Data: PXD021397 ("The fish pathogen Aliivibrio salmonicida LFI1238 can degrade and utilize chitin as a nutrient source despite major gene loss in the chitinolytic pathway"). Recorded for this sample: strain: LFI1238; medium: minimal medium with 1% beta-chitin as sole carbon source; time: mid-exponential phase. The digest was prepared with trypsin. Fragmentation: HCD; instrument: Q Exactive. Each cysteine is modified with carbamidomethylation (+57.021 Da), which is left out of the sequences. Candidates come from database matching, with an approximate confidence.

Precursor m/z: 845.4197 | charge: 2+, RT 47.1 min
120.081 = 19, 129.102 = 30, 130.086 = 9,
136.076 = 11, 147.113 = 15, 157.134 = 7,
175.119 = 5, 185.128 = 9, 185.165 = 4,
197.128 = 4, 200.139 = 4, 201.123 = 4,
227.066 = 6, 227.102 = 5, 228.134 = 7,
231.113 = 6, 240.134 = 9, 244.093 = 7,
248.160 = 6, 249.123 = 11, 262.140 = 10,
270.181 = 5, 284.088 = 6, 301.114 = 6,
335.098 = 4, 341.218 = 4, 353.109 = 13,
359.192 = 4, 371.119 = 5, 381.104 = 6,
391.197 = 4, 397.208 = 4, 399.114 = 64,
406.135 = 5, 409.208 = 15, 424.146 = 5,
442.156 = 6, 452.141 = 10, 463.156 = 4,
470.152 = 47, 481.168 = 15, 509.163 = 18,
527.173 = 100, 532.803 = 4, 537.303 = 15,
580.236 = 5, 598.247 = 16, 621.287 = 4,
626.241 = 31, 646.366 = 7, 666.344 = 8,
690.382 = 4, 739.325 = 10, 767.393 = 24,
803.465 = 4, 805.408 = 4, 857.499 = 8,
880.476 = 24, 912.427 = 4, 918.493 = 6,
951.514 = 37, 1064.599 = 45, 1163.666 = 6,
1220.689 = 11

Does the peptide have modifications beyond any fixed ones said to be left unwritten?
Yes, it has cyclisation to pyroglutamate on the N-terminus.

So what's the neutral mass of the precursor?
Computed: 1688.825 Da. Method: (m/z − 1.00728) × 2.

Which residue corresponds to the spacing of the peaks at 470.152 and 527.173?
Measured gap 57.021 versus residue mass 57.021: a match to glycine (G).

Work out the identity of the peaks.
147.113 y1 +K, 262.140 y2 +D, 409.208 y3 +F, 537.303 y4 +K, 666.344 y5 +E, 767.393 y6 +T, 880.476 y7 +L, 951.514 y8 +A, 1064.599 y9 +L, 532.803 y9++, 1163.666 y10 +V, 1220.689 y11 +G, 646.366 y12++ +A, 227.066 b2 +[Gln->pyro-Glu]-QD, 284.088 b3 +G, 399.114 b4 +D, 470.152 b5 +A, 527.173 b6 +G, 626.241 b7 +V, 739.325 b8 +L, 129.102 y1-H2O, 130.086 y1-NH3, 391.197 y3-H2O, 381.104 b4-H2O, 452.141 b5-H2O, 509.163 b6-H2O, 371.119 a4, 442.156 a5, 598.247 a7, 157.134 int LA-CO, 185.128 int LA, 228.134 int AGV, 244.093 int GDA, 270.181 int GVL, 301.114 int GDAG, 341.218 int AGVL, 359.192 int TEK, 120.081 immonium F

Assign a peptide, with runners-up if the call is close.
[Gln->pyro-Glu]-QDGDAGVLALTEKFDK
Match probability: 0.99

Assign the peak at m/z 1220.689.
The annotation at m/z 1220.689 is y11, which stands for the last 11 residues (GVLALTEKFDK), charge 1+.

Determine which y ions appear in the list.
y1, y2, y3, y4, y5, y6, y7, y8, y9, y10, y11 and y12.

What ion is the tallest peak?
m/z 527.173 corresponds to b6, i.e. the first 6 residues (QDGDAG), charge 1+.

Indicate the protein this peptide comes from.
Histidinol dehydrogenase (hisD, B6EJ88), residues 42 to 57.